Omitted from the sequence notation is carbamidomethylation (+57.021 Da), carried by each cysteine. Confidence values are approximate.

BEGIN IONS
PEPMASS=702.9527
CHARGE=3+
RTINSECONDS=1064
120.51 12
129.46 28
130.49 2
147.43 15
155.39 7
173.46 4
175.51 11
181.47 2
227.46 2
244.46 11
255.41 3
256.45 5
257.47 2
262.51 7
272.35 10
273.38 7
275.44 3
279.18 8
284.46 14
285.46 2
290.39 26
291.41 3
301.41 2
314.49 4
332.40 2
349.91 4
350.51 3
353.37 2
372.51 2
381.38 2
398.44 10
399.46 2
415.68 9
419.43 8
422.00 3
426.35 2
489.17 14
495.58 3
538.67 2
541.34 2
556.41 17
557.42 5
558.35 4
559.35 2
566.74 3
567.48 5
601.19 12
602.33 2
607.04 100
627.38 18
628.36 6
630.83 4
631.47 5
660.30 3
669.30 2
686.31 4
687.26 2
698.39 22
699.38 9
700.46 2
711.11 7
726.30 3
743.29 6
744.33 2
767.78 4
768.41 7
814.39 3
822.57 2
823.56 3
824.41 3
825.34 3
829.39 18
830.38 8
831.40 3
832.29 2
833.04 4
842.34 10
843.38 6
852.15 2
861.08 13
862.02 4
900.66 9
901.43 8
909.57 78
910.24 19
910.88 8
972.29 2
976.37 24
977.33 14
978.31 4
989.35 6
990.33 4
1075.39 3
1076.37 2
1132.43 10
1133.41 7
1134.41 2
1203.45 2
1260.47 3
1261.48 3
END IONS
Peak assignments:
272.35  y2-18 or b2-18
290.39  y2 or b2
419.43  y3
489.17  y8^2
556.41  y4
607.04  y17^3
627.38  y5
628.36  y5 isotope
669.30  b6-18
698.39  y6
699.38  y6 isotope
711.11  y13^2
829.39  y7
861.08  y16^2
900.66  b17-18^2 or y17-18^2
909.57  y17^2 or b17^2
976.37  y8
977.33  y8 isotope
1132.43  y10
1133.41  y10 isotope
Possible sequences:
1. ECPGENCGAGVFMAAHEDR - 0.99
Modified residues: only the fixed ones; Chemical formula: C84H127N27O31S3; Error: +0.4 ppm; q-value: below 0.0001; Protein: Ubiquitin-ribosomal protein eS31 fusion protein (RpS27A, P15357); Protein positions: 120-138; Protein's organism: Drosophila melanogaster

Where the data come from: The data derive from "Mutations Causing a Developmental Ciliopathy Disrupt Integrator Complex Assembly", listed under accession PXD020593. Species in the dataset: Drosophila melanogaster and Homo sapiens. Experimental condition: strain: S2. The proteins were cleaved with trypsin. The instrument was Orbitrap Fusion. Fragment masses are of low resolution, good to about 0.5 m/z.